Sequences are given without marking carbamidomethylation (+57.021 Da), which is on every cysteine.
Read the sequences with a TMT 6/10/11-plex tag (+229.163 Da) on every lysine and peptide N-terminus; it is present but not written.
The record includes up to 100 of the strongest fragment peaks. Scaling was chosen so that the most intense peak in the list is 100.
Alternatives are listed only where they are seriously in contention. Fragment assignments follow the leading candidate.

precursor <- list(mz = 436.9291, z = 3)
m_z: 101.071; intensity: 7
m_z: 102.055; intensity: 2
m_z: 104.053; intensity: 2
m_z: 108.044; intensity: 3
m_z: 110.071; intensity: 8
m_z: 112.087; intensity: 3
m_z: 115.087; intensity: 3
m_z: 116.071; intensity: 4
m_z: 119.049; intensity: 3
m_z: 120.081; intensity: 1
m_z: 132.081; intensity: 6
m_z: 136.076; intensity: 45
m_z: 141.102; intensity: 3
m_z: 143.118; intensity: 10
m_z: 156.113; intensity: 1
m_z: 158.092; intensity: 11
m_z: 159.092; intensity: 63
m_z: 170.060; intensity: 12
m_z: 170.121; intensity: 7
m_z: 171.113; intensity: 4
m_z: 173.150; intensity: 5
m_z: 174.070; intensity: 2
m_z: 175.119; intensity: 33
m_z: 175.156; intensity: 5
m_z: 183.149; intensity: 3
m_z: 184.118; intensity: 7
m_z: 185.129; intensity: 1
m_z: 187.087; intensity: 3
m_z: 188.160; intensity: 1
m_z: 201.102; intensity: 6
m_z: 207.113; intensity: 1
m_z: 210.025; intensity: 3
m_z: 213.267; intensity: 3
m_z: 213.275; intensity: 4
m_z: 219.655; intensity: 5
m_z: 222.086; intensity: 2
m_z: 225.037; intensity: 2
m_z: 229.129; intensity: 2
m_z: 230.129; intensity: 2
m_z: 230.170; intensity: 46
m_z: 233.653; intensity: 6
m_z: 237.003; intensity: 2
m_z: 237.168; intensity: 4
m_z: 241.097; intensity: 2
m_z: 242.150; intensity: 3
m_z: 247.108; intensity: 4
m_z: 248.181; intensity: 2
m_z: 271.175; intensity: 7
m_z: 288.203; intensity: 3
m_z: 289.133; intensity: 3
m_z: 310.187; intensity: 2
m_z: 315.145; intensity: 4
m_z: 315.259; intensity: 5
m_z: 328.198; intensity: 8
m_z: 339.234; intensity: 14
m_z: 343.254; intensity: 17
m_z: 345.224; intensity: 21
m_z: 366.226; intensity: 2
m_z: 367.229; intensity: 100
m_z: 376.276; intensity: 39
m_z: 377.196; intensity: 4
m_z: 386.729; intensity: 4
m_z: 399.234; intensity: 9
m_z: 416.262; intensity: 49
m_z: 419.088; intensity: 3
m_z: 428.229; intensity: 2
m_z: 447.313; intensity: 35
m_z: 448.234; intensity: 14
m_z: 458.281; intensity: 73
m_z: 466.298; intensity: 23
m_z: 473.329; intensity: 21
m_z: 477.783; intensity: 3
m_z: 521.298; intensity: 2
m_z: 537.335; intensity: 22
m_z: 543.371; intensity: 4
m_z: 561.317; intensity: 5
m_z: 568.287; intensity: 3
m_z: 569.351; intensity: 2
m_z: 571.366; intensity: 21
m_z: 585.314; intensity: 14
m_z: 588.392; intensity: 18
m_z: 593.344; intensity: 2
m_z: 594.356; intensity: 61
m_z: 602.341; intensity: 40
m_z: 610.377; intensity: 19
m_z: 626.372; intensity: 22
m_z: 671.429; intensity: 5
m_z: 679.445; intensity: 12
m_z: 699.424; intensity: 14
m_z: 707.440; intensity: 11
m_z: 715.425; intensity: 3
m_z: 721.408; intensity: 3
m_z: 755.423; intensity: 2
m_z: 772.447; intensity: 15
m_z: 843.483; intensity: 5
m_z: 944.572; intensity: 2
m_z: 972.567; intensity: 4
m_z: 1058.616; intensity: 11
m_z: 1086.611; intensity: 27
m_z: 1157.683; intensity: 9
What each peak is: y1 = 175.119 | y2 = 288.203 | y3 = 345.224 | y4 = 416.262 | y5 = 602.341 | y6 = 715.425 | y7 = 772.447 | y7++ = 386.729 | y8 = 843.483 | b1 = 367.229 | b1++ = 184.118 | b2 = 466.298 | b2++ = 233.653 | b3 = 537.335 | b4 = 594.356 | b5 = 707.440 | y1-NH3 = 158.092 | y2-NH3 = 271.175 | y3-NH3 = 328.198 | y4-NH3 = 399.234 | y5-NH3 = 585.314 | y7-NH3 = 755.423 | a1 = 339.234 | a5 = 679.445 | VA-CO internal = 143.118 | VA internal = 171.113 | AGL internal = 242.150 | WAG internal = 315.145 | AGLW internal = 428.229 | immonium H = 110.071 | immonium R-NH3 = 112.087 | immonium W = 159.092 | cleaved tag = 230.170
Candidate: HVAGLWAGLR
P(correct): 0.99
Competing matches: none
Theoretical neutral mass: 1307.7665 Da
Explained intensity: 53%
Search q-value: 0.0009
Order not fixed by the main ion series: none

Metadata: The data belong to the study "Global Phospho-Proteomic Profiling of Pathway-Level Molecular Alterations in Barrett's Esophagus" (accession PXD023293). The sample analysed here came from Homo sapiens. Recorded for this sample: material: esophageal biopsy; multiplexed: Barrett's esophagus, paired adjacent normal and non-Barrett's control biopsies. The digest was prepared with trypsin. The mass spectrometer was Q Exactive HF-X. The software merged each recognised isotope cluster into one peak at charge 1.